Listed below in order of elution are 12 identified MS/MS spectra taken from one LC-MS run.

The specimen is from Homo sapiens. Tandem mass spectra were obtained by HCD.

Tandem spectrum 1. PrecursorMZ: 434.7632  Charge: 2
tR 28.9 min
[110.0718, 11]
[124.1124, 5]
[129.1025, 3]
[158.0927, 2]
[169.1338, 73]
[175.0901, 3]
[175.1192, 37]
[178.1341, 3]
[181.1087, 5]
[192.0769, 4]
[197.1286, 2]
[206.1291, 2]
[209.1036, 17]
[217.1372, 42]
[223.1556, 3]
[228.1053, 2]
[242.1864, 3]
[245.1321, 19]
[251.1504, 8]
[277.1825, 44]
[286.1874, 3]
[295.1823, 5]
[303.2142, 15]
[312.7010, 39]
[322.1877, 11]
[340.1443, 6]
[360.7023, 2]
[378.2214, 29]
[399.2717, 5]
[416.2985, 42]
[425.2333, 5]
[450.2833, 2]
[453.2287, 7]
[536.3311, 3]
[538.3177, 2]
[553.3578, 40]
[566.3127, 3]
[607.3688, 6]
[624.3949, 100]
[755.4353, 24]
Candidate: LMAHLKR
Confidence: 0.99
Mods: none; Formula: C38H69N13O8S; Bonds covered: 6 of 6
Peak annotations: 624.3949 is y5, 277.1825 is y4 2+, 416.2985 is y3, 217.1372 is a2, 553.3578 is y4, 312.7010 is y5 2+, 175.1192 is y1, 378.2214 is y6 2+, 755.4353 is y6, 245.1321 is b2, 209.1036 is internal AH, 303.2142 is y2, 322.1877 is internal AHL, 110.0718 is immonium H, 251.1504 is internal HL, 453.2287 is b4, 340.1443 is internal MAH, 607.3688 is y5-NH3, 425.2333 is a4, 181.1087 is internal AH-CO, 399.2717 is y3-NH3, 566.3127 is b5, 223.1556 is internal HL-CO, 286.1874 is y2-NH3, 536.3311 is y4-NH3, 242.1864 is internal LK, 538.3177 is a5, 450.2833 is internal AHLK, 158.0927 is y1-NH3

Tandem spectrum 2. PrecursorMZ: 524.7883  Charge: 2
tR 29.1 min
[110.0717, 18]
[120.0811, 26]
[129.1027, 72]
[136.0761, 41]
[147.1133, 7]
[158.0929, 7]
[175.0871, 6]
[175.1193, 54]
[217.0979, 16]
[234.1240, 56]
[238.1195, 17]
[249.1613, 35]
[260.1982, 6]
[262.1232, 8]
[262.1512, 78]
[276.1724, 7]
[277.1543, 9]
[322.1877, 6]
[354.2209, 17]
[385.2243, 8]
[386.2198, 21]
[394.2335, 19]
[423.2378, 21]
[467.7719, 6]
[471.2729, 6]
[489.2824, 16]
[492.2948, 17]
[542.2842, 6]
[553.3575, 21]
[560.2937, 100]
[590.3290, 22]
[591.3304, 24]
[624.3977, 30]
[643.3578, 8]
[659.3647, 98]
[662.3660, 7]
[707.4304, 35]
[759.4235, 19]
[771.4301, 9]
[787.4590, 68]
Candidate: NFKVHTFR
Confidence: 0.99
Mods: none; Formula: C49H73N15O11; Bonds covered: 7 of 7
Peak annotations: 560.2937 is y4, 659.3647 is y5, 787.4590 is y6, 234.1240 is a2, 175.1193 is y1, 120.0811 is immonium F, 423.2378 is y3, 394.2335 is y6 2+, 110.0717 is immonium H, 489.2824 is b4, 262.1232 is b2, 385.2243 is y6-H2O 2+, 158.0929 is y1-NH3, 276.1724 is internal FK, 467.7719 is y7 2+, 542.2842 is y4-H2O, 322.1877 is y2, 471.2729 is b4-H2O

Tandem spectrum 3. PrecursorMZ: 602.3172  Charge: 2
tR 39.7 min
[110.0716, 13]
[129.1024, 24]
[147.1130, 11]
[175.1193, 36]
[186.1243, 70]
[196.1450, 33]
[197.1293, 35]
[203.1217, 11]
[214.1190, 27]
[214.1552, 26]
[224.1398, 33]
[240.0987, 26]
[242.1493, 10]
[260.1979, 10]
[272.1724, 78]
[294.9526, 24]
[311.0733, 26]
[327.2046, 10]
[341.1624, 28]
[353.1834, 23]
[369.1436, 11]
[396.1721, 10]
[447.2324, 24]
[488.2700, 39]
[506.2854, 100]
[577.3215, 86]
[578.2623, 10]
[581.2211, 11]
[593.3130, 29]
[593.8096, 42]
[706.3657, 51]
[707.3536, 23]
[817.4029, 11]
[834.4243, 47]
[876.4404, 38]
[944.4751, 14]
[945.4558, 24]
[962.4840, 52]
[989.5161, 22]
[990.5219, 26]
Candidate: QLQQEAPHPR
Confidence: 0.99
Mods: none; Formula: C51H82N18O16; Bonds covered: 7 of 9
Peak annotations: 506.2854 is y4, 577.3215 is y5, 272.1724 is y2, 962.4840 is y8, 706.3657 is y6, 834.4243 is y7, 593.8096 is p-NH3 2+, 175.1193 is y1, 224.1398 is b2-H2O, 593.3130 is p-H2O 2+, 214.1552 is a2, 945.4558 is y8-NH3, 353.1834 is b3-NH3, 944.4751 is y8-H2O, 110.0716 is immonium H, 817.4029 is y7-NH3, 242.1493 is b2

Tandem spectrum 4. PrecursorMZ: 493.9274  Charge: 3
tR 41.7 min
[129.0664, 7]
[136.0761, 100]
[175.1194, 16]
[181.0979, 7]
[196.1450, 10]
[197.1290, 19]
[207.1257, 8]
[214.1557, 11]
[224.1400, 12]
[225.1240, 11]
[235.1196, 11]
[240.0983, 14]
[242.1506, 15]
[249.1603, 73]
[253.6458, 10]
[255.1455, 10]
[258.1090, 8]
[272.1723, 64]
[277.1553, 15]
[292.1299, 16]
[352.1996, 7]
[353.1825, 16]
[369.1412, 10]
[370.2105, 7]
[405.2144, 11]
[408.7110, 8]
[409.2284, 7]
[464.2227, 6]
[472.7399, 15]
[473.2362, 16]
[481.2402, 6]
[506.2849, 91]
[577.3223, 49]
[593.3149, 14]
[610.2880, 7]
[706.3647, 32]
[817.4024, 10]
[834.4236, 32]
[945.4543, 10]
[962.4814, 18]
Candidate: LYQLQQEAPHPR
Confidence: 0.99
Mods: none; Formula: C66H102N20O19; Bonds covered: 10 of 11
Peak annotations: 136.0761 is immonium Y, 506.2849 is y4, 249.1603 is a2, 272.1723 is y2, 577.3223 is y5, 834.4236 is y7, 706.3647 is y6, 962.4814 is y8, 292.1299 is internal YQ, 175.1194 is y1, 473.2362 is y8-NH3 2+, 472.7399 is y8-H2O 2+, 277.1553 is b2, 242.1506 is internal QL, 593.3149 is y10-H2O 2+, 240.0983 is internal QE-H2O, 235.1196 is internal PH, 214.1557 is internal QL-CO, 405.2144 is b3, 817.4024 is y7-NH3, 253.6458 is y4 2+, 255.1455 is y2-NH3, 945.4543 is y8-NH3, 408.7110 is y7-H2O 2+, 258.1090 is internal QE, 207.1257 is internal PH-CO, 409.2284 is y3, 370.2105 is internal QLQ

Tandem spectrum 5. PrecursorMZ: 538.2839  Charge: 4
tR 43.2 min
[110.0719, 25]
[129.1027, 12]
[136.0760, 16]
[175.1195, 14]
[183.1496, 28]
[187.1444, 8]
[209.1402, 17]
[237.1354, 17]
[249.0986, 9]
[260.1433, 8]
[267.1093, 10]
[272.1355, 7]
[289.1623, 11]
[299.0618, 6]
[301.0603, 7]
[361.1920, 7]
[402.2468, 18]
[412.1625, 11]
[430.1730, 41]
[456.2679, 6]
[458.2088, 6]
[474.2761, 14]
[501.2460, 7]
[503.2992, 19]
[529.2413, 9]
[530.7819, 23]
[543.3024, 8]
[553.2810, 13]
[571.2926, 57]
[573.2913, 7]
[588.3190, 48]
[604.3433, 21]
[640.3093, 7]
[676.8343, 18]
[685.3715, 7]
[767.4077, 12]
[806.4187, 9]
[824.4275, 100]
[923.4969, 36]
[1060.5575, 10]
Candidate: KMTINPIYEHVGYTTLNR
Confidence: 0.99
Mods: none; Formula: C96H152N26O28S; Bonds covered: 15 of 17
Peak annotations: 824.4275 is y7, 571.2926 is b5-NH3, 588.3190 is b5, 430.1730 is internal YEH, 923.4969 is y8, 110.0719 is immonium H, 530.7819 is y9 2+, 604.3433 is y5, 503.2992 is y4, 402.2468 is y3, 676.8343 is y11 2+, 237.1354 is internal HV, 209.1402 is internal HV-CO, 136.0760 is immonium Y, 474.2761 is b4, 175.1195 is y1, 767.4077 is y6, 412.1625 is internal YEH-H2O, 289.1623 is y2, 1060.5575 is y9, 267.1093 is internal EH, 806.4187 is y7-H2O, 529.2413 is internal YEHV, 249.0986 is internal EH-H2O, 260.1433 is b2, 640.3093 is internal PIYEH, 272.1355 is y2-NH3, 685.3715 is b6, 361.1920 is b3, 456.2679 is b4-H2O

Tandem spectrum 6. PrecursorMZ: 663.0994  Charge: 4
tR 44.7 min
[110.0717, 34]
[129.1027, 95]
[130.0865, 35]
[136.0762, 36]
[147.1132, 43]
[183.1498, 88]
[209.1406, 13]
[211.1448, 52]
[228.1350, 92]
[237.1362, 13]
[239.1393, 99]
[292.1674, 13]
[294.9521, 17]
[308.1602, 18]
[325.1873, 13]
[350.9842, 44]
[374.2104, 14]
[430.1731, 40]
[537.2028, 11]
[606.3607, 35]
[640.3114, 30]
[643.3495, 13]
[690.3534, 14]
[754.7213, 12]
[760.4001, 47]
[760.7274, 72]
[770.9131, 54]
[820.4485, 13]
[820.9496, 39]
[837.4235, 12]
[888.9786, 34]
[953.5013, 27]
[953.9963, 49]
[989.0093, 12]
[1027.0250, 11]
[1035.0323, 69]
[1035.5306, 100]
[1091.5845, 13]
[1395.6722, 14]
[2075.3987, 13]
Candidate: (ac)-TINPIYEHVGYTTLNREPAYKK
Confidence: 0.90
Mods: acetylation on the N-terminus; Formula: C121H185N31O36; Bonds covered: 9 of 21
Peak annotations: 1035.5306 is y17 2+ 13C, 239.1393 is b2-H2O, 129.1027 is y1-H2O, 1035.0323 is y17 2+, 770.9131 is y13 2+, 953.9963 is y16 2+ 13C, 760.4001 is y19 3+, 147.1132 is y1, 430.1731 is internal YEH, 136.0762 is immonium Y, 606.3607 is y5, 130.0865 is y1-NH3, 888.9786 is y15 2+, 110.0717 is immonium H, 640.3114 is internal PIYEH, 953.5013 is y16 2+, 374.2104 is internal PIY, 690.3534 is y17 3+, 820.4485 is y14 2+, 325.1873 is internal INP, 1091.5845 is y18 2+

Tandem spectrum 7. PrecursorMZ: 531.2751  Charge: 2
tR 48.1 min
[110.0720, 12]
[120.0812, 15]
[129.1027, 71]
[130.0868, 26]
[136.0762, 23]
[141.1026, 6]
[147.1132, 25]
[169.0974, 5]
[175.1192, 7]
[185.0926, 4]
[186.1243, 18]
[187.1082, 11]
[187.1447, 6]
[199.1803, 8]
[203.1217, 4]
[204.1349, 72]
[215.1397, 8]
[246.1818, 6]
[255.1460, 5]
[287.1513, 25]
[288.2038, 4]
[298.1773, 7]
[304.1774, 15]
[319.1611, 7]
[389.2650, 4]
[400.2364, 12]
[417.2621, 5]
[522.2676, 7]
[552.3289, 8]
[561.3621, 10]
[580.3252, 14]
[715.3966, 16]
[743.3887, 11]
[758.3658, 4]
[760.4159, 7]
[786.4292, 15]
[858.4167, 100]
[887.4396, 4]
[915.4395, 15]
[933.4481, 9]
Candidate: FRLYYDGK
Confidence: 0.99
Mods: none; Formula: C51H72N12O13; Bonds covered: 6 of 7
Peak annotations: 858.4167 is b6, 204.1349 is y2, 129.1027 is y1-H2O, 130.0868 is y1-NH3, 287.1513 is b2-NH3, 147.1132 is y1, 136.0762 is immonium Y, 186.1243 is y2-H2O, 715.3966 is a5, 915.4395 is b7, 304.1774 is b2, 120.0812 is immonium F, 580.3252 is b4, 400.2364 is b3-NH3, 187.1082 is y2-NH3, 743.3887 is b5, 552.3289 is a4, 522.2676 is p-H2O 2+, 319.1611 is y3, 417.2621 is b3, 887.4396 is a7, 389.2650 is a3

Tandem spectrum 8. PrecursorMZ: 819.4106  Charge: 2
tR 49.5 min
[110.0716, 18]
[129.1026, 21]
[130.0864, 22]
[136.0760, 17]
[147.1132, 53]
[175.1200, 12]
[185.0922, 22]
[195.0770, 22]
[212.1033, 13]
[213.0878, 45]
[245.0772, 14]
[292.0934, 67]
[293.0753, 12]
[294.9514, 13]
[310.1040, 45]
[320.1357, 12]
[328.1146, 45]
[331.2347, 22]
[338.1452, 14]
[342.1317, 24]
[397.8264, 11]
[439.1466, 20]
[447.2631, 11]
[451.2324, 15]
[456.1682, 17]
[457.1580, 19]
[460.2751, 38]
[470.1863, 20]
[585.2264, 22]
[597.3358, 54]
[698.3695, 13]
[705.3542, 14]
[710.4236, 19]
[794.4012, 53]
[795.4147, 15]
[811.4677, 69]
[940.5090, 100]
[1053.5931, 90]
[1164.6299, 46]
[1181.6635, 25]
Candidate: DPDEQLETLHEALK
Confidence: 0.90
Mods: none; Formula: C70H112N18O27; Bonds covered: 11 of 13
Peak annotations: 940.5090 is y8, 1053.5931 is y9, 811.4677 is y7, 597.3358 is y5, 147.1132 is y1, 1164.6299 is y10-NH3, 213.0878 is b2, 328.1146 is b3, 310.1040 is b3-H2O, 460.2751 is y4, 1181.6635 is y10, 342.1317 is internal PDE, 185.0922 is a2, 331.2347 is y3, 195.0770 is b2-H2O, 130.0864 is y1-NH3, 129.1026 is y1-H2O, 439.1466 is b4-H2O, 470.1863 is internal PDEQ, 457.1580 is b4, 710.4236 is y6, 110.0716 is immonium H, 451.2324 is internal LHEA, 338.1452 is internal HEA, 245.0772 is internal DE, 320.1357 is internal HEA-H2O

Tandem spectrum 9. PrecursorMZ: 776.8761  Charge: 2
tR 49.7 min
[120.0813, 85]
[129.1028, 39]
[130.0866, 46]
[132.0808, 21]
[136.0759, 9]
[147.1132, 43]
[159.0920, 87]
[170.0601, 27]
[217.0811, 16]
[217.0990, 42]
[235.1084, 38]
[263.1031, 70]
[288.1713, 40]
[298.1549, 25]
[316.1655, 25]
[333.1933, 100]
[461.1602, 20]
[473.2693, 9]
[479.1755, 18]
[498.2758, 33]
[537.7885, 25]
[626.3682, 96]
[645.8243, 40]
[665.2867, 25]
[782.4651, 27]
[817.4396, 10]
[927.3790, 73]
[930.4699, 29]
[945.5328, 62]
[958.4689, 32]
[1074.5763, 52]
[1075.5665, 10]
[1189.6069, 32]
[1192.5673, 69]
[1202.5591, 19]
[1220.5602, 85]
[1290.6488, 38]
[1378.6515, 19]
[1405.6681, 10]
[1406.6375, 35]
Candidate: FDTDEYRPPVWK
Confidence: 0.99
Mods: none; Formula: C73H101N17O21; Bonds covered: 9 of 11
Peak annotations: 333.1933 is y2, 626.3682 is y5, 159.0920 is immonium W, 120.0813 is immonium F, 1220.5602 is b10, 927.3790 is b7, 263.1031 is b2, 1192.5673 is a10, 945.5328 is y7, 1074.5763 is y8, 130.0866 is y1-NH3, 147.1132 is y1, 645.8243 is y10 2+, 129.1028 is y1-H2O, 235.1084 is a2, 1290.6488 is y10, 1406.6375 is b11, 1189.6069 is y9, 782.4651 is y6, 537.7885 is y8 2+, 316.1655 is y2-NH3, 461.1602 is b4-H2O, 1202.5591 is b10-H2O, 1378.6515 is a11, 479.1755 is b4, 217.0811 is internal DT, 1405.6681 is y11, 136.0759 is immonium Y, 473.2693 is y7 2+

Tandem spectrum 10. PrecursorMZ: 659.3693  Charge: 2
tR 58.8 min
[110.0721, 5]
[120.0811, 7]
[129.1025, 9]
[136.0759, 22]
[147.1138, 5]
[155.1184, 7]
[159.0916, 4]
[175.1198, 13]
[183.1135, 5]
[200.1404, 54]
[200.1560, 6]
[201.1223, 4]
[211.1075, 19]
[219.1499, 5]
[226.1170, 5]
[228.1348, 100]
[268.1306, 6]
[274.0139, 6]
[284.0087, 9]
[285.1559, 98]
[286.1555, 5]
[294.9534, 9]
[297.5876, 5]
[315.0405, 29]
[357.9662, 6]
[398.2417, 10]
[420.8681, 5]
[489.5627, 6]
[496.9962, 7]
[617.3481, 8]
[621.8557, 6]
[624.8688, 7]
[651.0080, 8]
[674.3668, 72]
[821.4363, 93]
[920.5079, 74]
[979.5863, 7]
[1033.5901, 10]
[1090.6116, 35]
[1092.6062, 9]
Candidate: NLGIVFGPTLMR
Confidence: 0.99
Mods: none; Formula: C60H100N16O15S; Bonds covered: 7 of 11
Peak annotations: 228.1348 is b2, 285.1559 is b3, 821.4363 is y7, 920.5079 is y8, 674.3668 is y6, 200.1404 is a2, 1090.6116 is y10, 211.1075 is b2-NH3, 175.1198 is y1, 398.2417 is b4, 1033.5901 is y9, 617.3481 is y5, 120.0811 is immonium F, 268.1306 is b3-NH3

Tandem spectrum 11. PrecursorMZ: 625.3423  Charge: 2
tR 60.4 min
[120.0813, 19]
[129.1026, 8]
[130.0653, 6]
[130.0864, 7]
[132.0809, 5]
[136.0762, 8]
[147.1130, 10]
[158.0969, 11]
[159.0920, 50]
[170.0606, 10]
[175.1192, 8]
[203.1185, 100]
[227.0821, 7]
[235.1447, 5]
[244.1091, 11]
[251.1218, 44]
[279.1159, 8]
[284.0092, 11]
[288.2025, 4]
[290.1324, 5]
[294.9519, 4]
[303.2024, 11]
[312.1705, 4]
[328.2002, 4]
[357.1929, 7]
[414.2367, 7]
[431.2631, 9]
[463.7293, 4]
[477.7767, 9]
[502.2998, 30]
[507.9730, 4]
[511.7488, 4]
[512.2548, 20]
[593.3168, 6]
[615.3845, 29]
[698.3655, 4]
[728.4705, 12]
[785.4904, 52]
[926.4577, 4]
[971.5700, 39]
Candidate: FMWGLIAQGVK
Confidence: 0.99
Mods: none; Formula: C60H92N14O13S; Bonds covered: 8 of 10
Peak annotations: 785.4904 is y8, 159.0920 is immonium W, 251.1218 is a2, 971.5700 is y9, 502.2998 is y5, 615.3845 is y6, 120.0813 is immonium F, 728.4705 is y7, 244.1091 is internal WG, 303.2024 is y3, 147.1130 is y1, 431.2631 is y4, 477.7767 is y9-NH3 2+, 279.1159 is b2, 129.1026 is y1-H2O, 414.2367 is y4-NH3, 357.1929 is internal WGL, 130.0864 is y1-NH3

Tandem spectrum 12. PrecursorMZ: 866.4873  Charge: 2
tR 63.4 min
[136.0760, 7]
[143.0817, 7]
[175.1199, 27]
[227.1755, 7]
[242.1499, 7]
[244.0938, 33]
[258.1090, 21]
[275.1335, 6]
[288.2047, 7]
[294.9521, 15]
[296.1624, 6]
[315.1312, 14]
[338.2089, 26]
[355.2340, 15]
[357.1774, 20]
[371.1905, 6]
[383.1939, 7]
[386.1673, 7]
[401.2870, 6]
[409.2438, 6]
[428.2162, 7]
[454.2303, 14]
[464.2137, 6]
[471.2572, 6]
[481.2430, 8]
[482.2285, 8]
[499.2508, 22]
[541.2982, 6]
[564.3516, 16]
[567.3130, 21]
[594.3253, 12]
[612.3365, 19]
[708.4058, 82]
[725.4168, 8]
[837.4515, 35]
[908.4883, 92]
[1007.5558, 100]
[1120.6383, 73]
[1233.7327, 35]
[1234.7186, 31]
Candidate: AADQLLIVAEGSYLIR
Confidence: 0.99
Mods: none; Formula: C78H130N20O24; Bonds covered: 13 of 15
Peak annotations: 1007.5558 is y9, 908.4883 is y8, 708.4058 is y6, 1120.6383 is y10, 1233.7327 is y11, 837.4515 is y7, 244.0938 is internal DQ, 175.1199 is y1, 499.2508 is b5, 258.1090 is b3, 357.1774 is internal DQL, 612.3365 is b6, 564.3516 is y4, 355.2340 is internal QLL, 315.1312 is internal ADQ, 594.3253 is b6-H2O, 482.2285 is b5-NH3, 725.4168 is b7, 481.2430 is b5-H2O, 143.0817 is b2, 428.2162 is internal ADQL, 136.0760 is immonium Y, 227.1755 is internal LL, 288.2047 is y2, 386.1673 is b4, 242.1499 is internal QL, 401.2870 is y3, 471.2572 is a5